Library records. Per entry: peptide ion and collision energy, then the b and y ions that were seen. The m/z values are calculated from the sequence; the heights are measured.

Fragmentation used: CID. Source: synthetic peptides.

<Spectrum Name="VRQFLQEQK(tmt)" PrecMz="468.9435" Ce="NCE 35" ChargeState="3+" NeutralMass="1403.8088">
<m_z>252.671 256.177 317.192 322.698 376.276 381.221 384.235 386.727 437.763 451.248 504.334 511.298 515.277 531.304 575.327 633.377 644.388 653.377 761.435 772.446 901.489</m_z>
<y>15 6 21 14 81 38 6 73 24 100 55 2 70 15 7 44 41 1 3 26 6</y>
<label>"y2++" "b2" "y3++" "b5++" "y1" "y4++" "b3" "b6++" "y5++" "b7++" "y2" "y6++" "b8++" "b4" "y7++" "y3" "b5" "y8++" "y4" "b6" "b7"</label>
</Spectrum>

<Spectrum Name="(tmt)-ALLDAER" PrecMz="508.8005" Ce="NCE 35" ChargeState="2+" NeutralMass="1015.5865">
<m_z>175.119 301.207 304.162 358.701 375.199 414.291 490.226 527.375 603.310 642.402 713.440 716.394 842.482</m_z>
<y>15 5 1 2 81 6 2 7 3 100 11 6 24</y>
<label>"y1" "b1" "y2" "y6++" "y3" "b2" "y4" "b3" "y5" "b4" "b5" "y6" "b6"</label>
</Spectrum>

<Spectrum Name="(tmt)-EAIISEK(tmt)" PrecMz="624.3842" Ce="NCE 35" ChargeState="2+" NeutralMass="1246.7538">
<m_z>359.213 376.276 430.250 505.318 543.334 592.350 656.418 705.434 743.450 818.518 872.493 889.556</m_z>
<y>51 58 59 23 100 99 54 96 20 38 26 52</y>
<label>"b1" "y1" "b2" "y2" "b3" "y3" "b4" "y4" "b5" "y5" "b6" "y6"</label>
</Spectrum>

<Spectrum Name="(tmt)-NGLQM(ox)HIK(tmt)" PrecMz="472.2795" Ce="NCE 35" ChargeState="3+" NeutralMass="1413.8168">
<m_z>313.713 376.276 387.231 451.260 463.739 489.360 514.319 520.281 626.419 642.377 789.413</m_z>
<y>3 13 1 100 4 9 2 4 3 4 3</y>
<label>"y3++" "y1" "y4++" "y5++" "b6++" "y2" "b3" "b7++" "y3" "b4" "b5"</label>
</Spectrum>

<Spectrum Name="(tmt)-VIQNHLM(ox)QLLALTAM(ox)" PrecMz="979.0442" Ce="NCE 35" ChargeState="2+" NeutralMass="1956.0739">
<m_z>329.239 338.138 442.323 451.222 522.259 541.305 570.381 605.334 661.876 684.424 694.357 718.418 748.427 753.937 758.387 810.479 814.929 821.483 861.003 896.521 934.567 1081.603 1136.605 1209.661 1322.745 1435.829 1506.866 1619.950</m_z>
<y>1 1 12 3 2 3 2 9 28 2 1 38 2 100 5 35 6 4 17 22 10 3 2 2 4 9 7 3</y>
<label>"b1" "y3" "b2" "y4" "y5" "b7++" "b3" "b8++" "b9++" "b4" "y12++" "b10++" "y7" "b11++" "y13++" "b12++" "y14++" "b5" "b13++" "b14++" "b6" "b7" "y10" "b8" "b9" "b10" "b11" "b12"</label>
</Spectrum>

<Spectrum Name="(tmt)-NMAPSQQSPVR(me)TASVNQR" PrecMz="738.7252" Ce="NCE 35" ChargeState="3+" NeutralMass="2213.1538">
<m_z>303.178 344.213 417.220 473.265 475.254 516.289 522.799 546.291 571.325 603.321 614.841 643.344 674.358 678.871 720.385 730.376 742.900 770.909 775.406 786.416 806.427 834.942 849.943 858.434 870.461 899.478 935.981 956.499 986.493 1020.528 1044.591 1073.525 1269.646</m_z>
<y>2 26 4 2 41 4 1 87 8 12 6 3 19 2 15 9 2 6 34 4 14 100 29 19 55 24 50 38 12 26 1 15 3</y>
<label>"y2" "b1" "y3" "y8++" "b2" "y4" "y9++" "b3" "y10++" "y5" "y11++" "b4" "y6" "y12++" "b11++" "b5" "y13++" "b12++" "y7" "y14++" "b13++" "y15++" "b14++" "b6" "y16++" "b15++" "y17++" "b16++" "b7" "b17++" "y9" "b8" "b10"</label>
</Spectrum>

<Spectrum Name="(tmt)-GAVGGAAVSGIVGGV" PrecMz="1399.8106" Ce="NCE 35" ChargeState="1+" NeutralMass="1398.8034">
<m_z>457.297 514.319 571.340 588.335 642.377 713.414 812.483 899.515 943.521 956.536 1042.589 1069.620 1168.689 1225.710 1282.732</m_z>
<y>9 7 16 1 31 54 62 31 1 48 2 100 95 29 20</y>
<label>"b3" "b4" "b5" "y7" "b6" "b7" "b8" "b9" "y12" "b10" "y13" "b11" "b12" "b13" "b14"</label>
</Spectrum>

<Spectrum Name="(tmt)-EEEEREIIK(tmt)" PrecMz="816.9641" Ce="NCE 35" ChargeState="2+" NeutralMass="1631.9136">
<m_z>359.213 376.276 444.297 451.724 488.255 489.360 508.819 516.246 572.788 602.444 617.298 629.330 637.861 731.486 746.341 887.588 902.442 1016.630 1031.484 1144.568 1145.673 1257.652 1274.715</m_z>
<y>16 66 15 3 29 35 30 6 43 34 50 34 100 38 48 59 19 48 27 24 27 63 17</y>
<label>"b1" "y1" "y5++" "b5++" "b2" "y2" "y6++" "b6++" "b7++" "y3" "b3" "b8++" "y8++" "y4" "b4" "y5" "b5" "y6" "b6" "b7" "y7" "b8" "y8"</label>
</Spectrum>

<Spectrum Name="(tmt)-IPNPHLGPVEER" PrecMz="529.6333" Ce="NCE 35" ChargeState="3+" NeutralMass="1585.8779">
<m_z>175.119 304.162 315.166 343.254 394.734 400.219 433.204 440.307 451.276 468.749 479.787 517.275 554.350 577.848 622.823 629.325 642.369 651.403 686.347 706.890 788.462 799.431 901.546 936.490</m_z>
<y>6 29 5 11 86 3 3 1 39 3 44 23 53 5 5 27 46 5 100 16 5 56 4 3</y>
<label>"y1" "y2" "y5++" "b1" "b5++" "y7++" "y3" "b2" "b6++" "y8++" "b7++" "y9++" "b3" "b9++" "y11++" "y5" "b10++" "b4" "y6" "b11++" "b5" "y7" "b6" "y8"</label>
</Spectrum>

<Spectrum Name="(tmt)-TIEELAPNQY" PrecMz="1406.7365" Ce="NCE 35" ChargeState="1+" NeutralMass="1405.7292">
<m_z>444.302 521.235 573.345 592.273 702.387 815.471 886.508 983.561 1097.604 1225.663</m_z>
<y>4 2 18 1 52 70 100 2 7 23</y>
<label>"b2" "y4" "b3" "y5" "b4" "b5" "b6" "b7" "b8" "b9"</label>
</Spectrum>

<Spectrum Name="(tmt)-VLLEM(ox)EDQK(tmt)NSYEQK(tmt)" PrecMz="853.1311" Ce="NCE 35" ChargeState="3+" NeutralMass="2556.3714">
<m_z>329.239 376.276 442.323 504.334 555.407 684.449 741.919 796.440 799.433 831.485 1027.529 1058.535 1075.554 1091.559 1115.077</m_z>
<y>8 8 8 8 8 8 100 8 8 31 15 8 23 8 15</y>
<label>"b1" "y1" "b2" "y2" "b3" "b4" "y8++" "y4" "y9++" "b5" "b13++" "y13++" "b7" "b14++" "y14++"</label>
</Spectrum>

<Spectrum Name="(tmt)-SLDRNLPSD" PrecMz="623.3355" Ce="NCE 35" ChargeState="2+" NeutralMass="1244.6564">
<m_z>221.077 317.202 318.130 351.182 408.696 430.286 431.214 465.238 513.301 545.257 701.414 815.457 816.385 928.541 929.469</m_z>
<y>8 11 57 24 62 8 11 70 32 100 70 8 16 14 35</y>
<label>"y2" "b1" "y3" "y6++" "y7++" "b2" "y4" "y8++" "b7++" "y5" "b4" "b5" "y7" "b6" "y8"</label>
</Spectrum>